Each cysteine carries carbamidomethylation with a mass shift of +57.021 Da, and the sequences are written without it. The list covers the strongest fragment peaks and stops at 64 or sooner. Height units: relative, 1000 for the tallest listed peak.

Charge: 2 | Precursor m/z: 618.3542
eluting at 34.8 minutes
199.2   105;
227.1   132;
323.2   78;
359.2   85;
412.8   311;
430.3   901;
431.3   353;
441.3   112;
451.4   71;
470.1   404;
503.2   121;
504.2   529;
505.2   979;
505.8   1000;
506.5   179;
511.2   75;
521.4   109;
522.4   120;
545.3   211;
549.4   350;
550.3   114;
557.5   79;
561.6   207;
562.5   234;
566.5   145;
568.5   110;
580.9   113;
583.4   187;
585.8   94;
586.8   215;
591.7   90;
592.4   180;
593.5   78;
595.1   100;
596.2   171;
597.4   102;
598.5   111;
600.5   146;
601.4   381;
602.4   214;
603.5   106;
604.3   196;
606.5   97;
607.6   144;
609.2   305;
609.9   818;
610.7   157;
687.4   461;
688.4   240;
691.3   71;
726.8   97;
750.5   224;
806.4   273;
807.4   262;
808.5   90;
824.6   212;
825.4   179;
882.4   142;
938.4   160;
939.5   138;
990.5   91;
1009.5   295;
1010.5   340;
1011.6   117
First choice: LLAGGHAADALAR (prob. 0.99)
Formula: C53H90N18O16
Calculated monoisotopic mass: 1234.6782 Da
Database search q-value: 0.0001
Observed mass: 1234.694 Da
What each peak is: 359.2 (y3+), 430.3 (y4+), 545.3 (y5+), 687.4 (y7+), 824.6 (y8+), 412.8 (y8++), 441.3 (y9++), 938.4 (y10+), 470.1 (y10++), 1009.5 (y11+), 505.2 (y11++), 227.1 (b2+), 549.4 (b6+), 691.3 (b8+), 806.4 (b9+), 990.5 (b11+), 199.2 (a2+), 609.2 (prec-H2O++), 431.3 (y4+ 13C), 550.3 (b6+ 13C), 688.4 (y7+ 13C)

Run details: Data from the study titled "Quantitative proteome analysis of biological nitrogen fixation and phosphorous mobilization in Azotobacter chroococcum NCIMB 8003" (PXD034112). Sample conditions: organism: Azotobacter chroococcum; strain: NCIMB 8003; material: cells. The peptides result from digestion with trypsin. Note that the data were acquired on Orbitrap Fusion with CID fragmentation. Fragments were measured at unit resolution, so match them within 0.5 m/z.